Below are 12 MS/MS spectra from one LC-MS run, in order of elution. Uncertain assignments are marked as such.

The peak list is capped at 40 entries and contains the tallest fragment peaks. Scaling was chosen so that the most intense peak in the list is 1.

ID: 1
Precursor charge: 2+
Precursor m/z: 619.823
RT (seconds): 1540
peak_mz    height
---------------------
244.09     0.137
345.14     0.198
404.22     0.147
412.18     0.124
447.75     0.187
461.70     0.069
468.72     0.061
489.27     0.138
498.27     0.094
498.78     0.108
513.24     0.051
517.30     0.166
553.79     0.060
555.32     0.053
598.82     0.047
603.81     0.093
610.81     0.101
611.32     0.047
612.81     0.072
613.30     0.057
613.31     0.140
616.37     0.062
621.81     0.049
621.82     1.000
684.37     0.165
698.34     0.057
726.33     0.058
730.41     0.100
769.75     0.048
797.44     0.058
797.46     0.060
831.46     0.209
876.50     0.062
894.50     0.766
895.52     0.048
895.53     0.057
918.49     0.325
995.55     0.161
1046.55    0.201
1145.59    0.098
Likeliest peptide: DQTPLETHGIK, confident, 99%
Modifications: none | Bond coverage: 5 of 10 | Observed mass: 1237.631 Da
Annotated peaks:
555.32 → y5
684.37 → y6
797.46 → y7
894.50 → y8
447.75 → y8^2
995.55 → y9
498.27 → y9^2
244.09 → b2
345.14 → b3
876.50 → y8-H2O
489.27 → y9-H2O^2
553.79 → y10-NH3^2
610.81 → prec-H2O^2

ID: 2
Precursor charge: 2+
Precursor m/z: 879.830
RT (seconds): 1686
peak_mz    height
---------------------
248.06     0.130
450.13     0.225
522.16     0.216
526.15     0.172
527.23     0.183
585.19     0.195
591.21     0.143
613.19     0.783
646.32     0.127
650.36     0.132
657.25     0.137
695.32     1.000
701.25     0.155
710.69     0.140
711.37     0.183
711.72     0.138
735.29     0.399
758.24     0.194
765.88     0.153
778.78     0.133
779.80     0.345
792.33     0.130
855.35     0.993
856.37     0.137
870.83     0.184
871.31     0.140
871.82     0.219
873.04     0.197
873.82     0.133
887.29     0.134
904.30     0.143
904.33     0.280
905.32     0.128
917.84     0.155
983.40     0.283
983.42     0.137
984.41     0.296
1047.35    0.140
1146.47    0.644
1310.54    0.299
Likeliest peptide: SDSC[Carbamidomethyl]YYQC[Carbamidomethyl]PAC[Carbamidomethyl]GYK, confident, 99%
Modifications: carbamidomethylation on C4, carbamidomethylation on C8 and carbamidomethylation on C11 | Bond coverage: 7 of 13 | Observed mass: 1757.645 Da
Annotated peaks:
527.23 → y4
695.32 → y6
855.35 → y7
983.42 → y8
1146.47 → y9
735.29 → y11^2
450.13 → b4
613.19 → b5
904.30 → b7
758.24 → b6-H2O
887.29 → b7-NH3
870.83 → prec-H2O^2
871.31 → prec-NH3^2

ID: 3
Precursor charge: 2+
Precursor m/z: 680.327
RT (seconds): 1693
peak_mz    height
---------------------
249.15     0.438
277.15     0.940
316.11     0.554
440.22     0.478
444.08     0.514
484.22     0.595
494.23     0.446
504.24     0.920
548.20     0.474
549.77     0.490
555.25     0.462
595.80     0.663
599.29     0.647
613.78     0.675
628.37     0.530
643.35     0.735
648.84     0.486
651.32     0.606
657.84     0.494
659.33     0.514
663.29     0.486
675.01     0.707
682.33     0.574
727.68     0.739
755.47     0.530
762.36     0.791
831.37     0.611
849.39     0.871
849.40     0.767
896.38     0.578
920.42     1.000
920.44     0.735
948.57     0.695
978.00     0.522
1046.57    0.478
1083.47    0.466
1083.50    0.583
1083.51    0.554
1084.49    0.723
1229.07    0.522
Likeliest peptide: LYYASVSEENGK, probable, 90%
Modifications: none | Bond coverage: 5 of 11 | Observed mass: 1358.639 Da
Annotated peaks:
663.29 → y6
762.36 → y7
849.39 → y8
920.44 → y9
1083.50 → y10
277.15 → b2
440.22 → b3
831.37 → y8-H2O

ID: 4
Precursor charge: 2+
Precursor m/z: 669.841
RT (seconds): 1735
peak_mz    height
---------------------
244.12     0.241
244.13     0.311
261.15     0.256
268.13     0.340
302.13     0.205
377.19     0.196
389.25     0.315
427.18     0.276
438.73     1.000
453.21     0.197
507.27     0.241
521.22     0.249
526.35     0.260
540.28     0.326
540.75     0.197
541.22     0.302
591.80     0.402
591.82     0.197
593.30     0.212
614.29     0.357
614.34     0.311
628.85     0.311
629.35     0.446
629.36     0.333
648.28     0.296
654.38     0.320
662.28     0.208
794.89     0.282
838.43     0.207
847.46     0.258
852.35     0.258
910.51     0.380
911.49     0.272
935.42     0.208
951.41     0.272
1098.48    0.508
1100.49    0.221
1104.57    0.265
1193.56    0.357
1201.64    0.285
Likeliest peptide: HYQPNPDILNK, probable, 90%
Modifications: none | Bond coverage: 4 of 10 | Observed mass: 1337.667 Da
Annotated peaks:
261.15 → y2
910.51 → y8
1201.64 → y10
852.35 → b7
244.13 → y2-NH3

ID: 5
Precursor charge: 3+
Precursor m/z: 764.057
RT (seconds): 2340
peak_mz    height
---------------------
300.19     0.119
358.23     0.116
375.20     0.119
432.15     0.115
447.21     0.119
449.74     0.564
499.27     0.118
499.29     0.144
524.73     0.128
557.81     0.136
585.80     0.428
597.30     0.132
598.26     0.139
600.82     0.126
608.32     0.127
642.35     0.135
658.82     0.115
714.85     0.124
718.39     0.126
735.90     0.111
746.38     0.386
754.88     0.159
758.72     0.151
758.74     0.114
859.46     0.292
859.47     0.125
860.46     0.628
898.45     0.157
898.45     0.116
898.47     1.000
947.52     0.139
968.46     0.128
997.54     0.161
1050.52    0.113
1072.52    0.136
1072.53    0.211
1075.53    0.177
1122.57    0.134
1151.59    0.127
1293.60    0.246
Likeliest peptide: RVTPEYIFDGDVPTRPNGEK, probable, 90%
Modifications: none | Bond coverage: 6 of 19 | Observed mass: 2289.149 Da
Annotated peaks:
447.21 → y4
898.47 → y8
449.74 → y8^2
997.54 → y9
499.27 → y9^2
746.38 → b6
859.47 → b7
1293.60 → b11
1072.52 → b19^2
1151.59 → y11-H2O
718.39 → a6

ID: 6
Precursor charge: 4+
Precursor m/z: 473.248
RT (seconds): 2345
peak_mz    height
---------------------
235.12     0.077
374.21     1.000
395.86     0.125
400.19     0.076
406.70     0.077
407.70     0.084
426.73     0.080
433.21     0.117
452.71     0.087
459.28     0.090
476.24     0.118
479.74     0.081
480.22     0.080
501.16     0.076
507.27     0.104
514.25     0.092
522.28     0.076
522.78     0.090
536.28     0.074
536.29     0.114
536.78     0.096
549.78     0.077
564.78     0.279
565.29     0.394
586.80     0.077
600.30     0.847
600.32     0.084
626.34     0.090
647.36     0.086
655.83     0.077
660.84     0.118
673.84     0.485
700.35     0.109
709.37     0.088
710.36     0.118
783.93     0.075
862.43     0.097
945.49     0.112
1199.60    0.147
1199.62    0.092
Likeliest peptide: TFSHTRPMIGAFAVGAAR, probable, 90%
Modifications: none | Bond coverage: 7 of 17 | Observed mass: 1888.963 Da
Annotated peaks:
374.21 → y4
479.74 → b8^2
536.28 → b9^2
564.78 → b10^2
1199.60 → b11
600.30 → b11^2
673.84 → b12^2
709.37 → b13^2
700.35 → b13-H2O^2
945.49 → prec^2
536.78 → b9^2+i

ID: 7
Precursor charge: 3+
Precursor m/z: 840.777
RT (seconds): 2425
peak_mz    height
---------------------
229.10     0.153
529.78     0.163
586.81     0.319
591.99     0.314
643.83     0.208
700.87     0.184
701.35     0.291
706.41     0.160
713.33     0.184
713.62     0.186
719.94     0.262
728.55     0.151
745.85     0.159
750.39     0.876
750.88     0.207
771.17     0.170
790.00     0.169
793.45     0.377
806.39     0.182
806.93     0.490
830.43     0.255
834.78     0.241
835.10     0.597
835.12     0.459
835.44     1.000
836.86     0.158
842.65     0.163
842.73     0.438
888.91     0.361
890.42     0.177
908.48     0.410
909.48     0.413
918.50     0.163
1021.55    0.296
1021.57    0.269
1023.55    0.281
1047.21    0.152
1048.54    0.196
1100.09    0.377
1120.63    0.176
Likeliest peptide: QLTTHGHIAVNNNVIDSPSYLVK, probable, 90%
Modifications: none | Bond coverage: 8 of 22 | Observed mass: 2519.309 Da
Annotated peaks:
706.41 → y6
793.45 → y7
908.48 → y8
1021.55 → y9
1120.63 → y10
529.78 → b10^2
586.81 → b11^2
643.83 → b12^2
700.87 → b13^2
750.39 → b14^2
806.93 → b15^2
834.78 → prec-H2O^3
835.10 → prec-NH3^3
835.12 → prec-H2O^3+i
909.48 → y8+i

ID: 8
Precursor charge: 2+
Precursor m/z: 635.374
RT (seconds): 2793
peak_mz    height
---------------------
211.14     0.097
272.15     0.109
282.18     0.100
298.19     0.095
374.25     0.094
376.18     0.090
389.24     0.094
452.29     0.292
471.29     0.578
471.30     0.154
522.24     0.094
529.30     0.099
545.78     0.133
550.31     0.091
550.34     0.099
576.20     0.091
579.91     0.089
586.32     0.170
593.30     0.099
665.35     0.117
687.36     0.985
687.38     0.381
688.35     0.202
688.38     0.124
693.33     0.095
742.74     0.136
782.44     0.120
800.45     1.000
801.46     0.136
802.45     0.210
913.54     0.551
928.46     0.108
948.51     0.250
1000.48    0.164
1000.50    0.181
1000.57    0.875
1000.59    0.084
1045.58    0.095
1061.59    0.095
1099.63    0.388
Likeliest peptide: AVVSLLTDPNIK, confident, 99%
Modifications: none | Bond coverage: 7 of 11 | Observed mass: 1268.733 Da
Annotated peaks:
471.29 → y4
586.32 → y5
687.36 → y6
800.45 → y7
913.54 → y8
1000.57 → y9
1099.63 → y10
550.31 → y10^2
782.44 → y7-H2O
452.29 → b5-H2O

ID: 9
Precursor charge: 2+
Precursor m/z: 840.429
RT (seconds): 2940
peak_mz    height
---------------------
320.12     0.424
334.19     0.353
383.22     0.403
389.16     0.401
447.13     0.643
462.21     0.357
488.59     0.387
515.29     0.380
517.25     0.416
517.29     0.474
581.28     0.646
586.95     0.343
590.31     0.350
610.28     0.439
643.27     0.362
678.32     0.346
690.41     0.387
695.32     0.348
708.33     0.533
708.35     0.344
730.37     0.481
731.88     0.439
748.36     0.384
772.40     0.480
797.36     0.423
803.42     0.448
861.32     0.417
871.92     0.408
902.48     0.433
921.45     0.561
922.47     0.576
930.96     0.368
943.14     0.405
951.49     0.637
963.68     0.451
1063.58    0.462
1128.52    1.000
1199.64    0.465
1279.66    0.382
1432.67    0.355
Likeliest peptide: EVTASEITSITFEPR, possible, 60%; or something unlisted, possible, 40%
Observed mass: 1678.843 Da
Annotated peaks:
1063.58 → y9
730.37 → b7
1279.66 → b12

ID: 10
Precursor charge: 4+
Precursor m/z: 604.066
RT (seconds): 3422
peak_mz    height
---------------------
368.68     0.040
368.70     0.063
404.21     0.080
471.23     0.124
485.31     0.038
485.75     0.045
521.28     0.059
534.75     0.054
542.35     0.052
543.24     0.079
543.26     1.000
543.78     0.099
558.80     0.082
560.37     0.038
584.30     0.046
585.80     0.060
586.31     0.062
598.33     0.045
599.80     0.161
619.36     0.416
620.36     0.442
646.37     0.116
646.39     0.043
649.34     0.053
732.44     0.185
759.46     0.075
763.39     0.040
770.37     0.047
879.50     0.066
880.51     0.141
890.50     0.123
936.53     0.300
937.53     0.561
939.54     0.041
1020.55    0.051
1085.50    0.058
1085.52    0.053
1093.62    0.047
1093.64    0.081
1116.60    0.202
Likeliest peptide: RLGGHTGGAYDIVPEMLIADSLK, probable, 90%
Modifications: none | Bond coverage: 9 of 22 | Observed mass: 2412.235 Da
Annotated peaks:
646.37 → y6
759.46 → y7
890.50 → y8
1116.60 → y10
558.80 → y10^2
368.70 → b8^2
404.21 → b9^2
485.75 → b10^2
1085.50 → b11
543.26 → b11^2
599.80 → b12^2
649.34 → b13^2
534.75 → b11-NH3^2

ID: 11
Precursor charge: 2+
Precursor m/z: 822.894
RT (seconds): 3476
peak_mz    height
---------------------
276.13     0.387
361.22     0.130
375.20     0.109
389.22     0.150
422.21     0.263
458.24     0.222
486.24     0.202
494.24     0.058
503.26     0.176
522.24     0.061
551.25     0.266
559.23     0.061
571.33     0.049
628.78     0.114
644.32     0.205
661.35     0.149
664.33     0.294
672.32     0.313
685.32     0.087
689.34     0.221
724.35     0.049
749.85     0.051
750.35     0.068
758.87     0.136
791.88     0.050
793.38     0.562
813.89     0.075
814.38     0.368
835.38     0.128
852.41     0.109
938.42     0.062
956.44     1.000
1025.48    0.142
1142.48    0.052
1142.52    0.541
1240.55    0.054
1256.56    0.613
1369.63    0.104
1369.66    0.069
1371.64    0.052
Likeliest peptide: GAFLNWYEIEGMSK, confident, 99%
Modifications: none | Bond coverage: 9 of 13 | Observed mass: 1643.773 Da
Annotated peaks:
422.21 → y4
551.25 → y5
664.33 → y6
793.38 → y7
956.44 → y8
1142.52 → y9
1256.56 → y10
628.78 → y10^2
1369.66 → y11
685.32 → y11^2
758.87 → y12^2
276.13 → b3
389.22 → b4
503.26 → b5
689.34 → b6
852.41 → b7
938.42 → y8-H2O
749.85 → y12-H2O^2
750.35 → y12-NH3^2
486.24 → b5-NH3
672.32 → b6-NH3
835.38 → b7-NH3
361.22 → a4
661.35 → a6
813.89 → prec-H2O^2
814.38 → prec-NH3^2
375.20 → internal FLN

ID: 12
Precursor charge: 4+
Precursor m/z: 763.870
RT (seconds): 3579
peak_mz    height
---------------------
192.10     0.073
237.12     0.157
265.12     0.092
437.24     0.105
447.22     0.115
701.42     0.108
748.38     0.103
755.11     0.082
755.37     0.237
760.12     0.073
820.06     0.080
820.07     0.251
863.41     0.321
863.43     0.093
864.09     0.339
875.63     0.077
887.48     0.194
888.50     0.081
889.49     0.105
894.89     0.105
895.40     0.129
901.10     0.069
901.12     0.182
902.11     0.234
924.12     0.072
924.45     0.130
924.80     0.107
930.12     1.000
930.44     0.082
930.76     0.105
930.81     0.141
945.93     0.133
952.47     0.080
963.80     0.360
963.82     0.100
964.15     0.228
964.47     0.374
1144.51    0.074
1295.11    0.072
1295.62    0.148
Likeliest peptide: YTSIMTDVEHYTREYYIGEEALQLK, probable, 90%
Modifications: none | Bond coverage: 6 of 24 | Observed mass: 3051.451 Da
Annotated peaks:
701.42 → y6
887.48 → y8
863.41 → y21^3
901.12 → y22^3
930.12 → y23^3
963.80 → y24^3
265.12 → b2
447.22 → b4-H2O
237.12 → a2

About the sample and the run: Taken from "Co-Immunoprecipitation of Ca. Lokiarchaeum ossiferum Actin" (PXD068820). This one is from Candidatus Lokiarchaeum ossiferum. Recorded for this sample: material: formaldehyde-crosslinked cell lysate; treatment: anti-Lokiactin antibody pull-down; extract: immunoprecipitation, on-bead digest. Protease: trypsin. The measurements were made on timsTOF HT.